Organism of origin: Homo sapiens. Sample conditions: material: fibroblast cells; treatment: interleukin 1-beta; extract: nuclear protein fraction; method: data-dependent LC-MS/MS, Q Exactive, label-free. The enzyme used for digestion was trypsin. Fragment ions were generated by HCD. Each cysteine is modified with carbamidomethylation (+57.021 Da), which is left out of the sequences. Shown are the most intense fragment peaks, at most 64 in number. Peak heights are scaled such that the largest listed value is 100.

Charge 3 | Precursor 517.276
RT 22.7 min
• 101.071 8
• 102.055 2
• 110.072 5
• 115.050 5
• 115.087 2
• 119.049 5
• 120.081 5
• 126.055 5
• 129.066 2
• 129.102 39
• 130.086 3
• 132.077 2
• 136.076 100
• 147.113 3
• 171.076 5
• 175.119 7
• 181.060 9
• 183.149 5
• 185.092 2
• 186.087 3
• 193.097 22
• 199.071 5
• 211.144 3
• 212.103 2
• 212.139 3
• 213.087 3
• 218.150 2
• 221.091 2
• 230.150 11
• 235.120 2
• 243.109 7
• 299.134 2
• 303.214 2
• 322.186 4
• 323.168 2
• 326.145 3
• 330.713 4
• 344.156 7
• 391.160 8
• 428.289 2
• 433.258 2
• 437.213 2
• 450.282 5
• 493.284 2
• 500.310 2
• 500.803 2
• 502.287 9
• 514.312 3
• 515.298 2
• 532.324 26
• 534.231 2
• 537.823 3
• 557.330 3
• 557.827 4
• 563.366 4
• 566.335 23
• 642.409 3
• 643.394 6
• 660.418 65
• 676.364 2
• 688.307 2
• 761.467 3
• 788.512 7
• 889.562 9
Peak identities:
mz,ion
147.113,y1 +K
303.214,y2 +R
450.282,y3 +F
563.366,y4 +I
660.418,y5 +P
330.713,y5²⁺
788.512,y6 +K
889.562,y7 +T
537.823,y9²⁺ +GQ
566.335,y10²⁺ +G
199.071,b2 +[Gln->pyro-Glu]-QS
129.102,y1-H2O
130.086,y1-NH3
433.258,y3-NH3
643.394,y5-NH3
500.310,y8-H2O²⁺
500.803,y8-NH3²⁺
557.330,y10-H2O²⁺
557.827,y10-NH3²⁺
181.060,b2-H2O
171.076,a2
115.050,internal GG
183.149,internal PI-CO
186.087,internal GQ
193.097,internal GY-CO
211.144,internal PI
212.139,internal TK-H2O
221.091,internal GY
230.150,internal TK
243.109,internal GGQ
344.156,internal GGQT
514.312,internal PIFR
101.071,immonium Q
120.081,immonium F
136.076,immonium Y
Best candidate: [Gln->pyro-Glu]-QSGYGGQTKPIFRK, very high
Elemental formula: C70H108N20O20
Theoretical neutral mass: 1548.8049 Da
Explained intensity: 77%
Bond coverage: 10 of 13
Order taken from the database: Q1-S2, G3-Y4, G6-Q7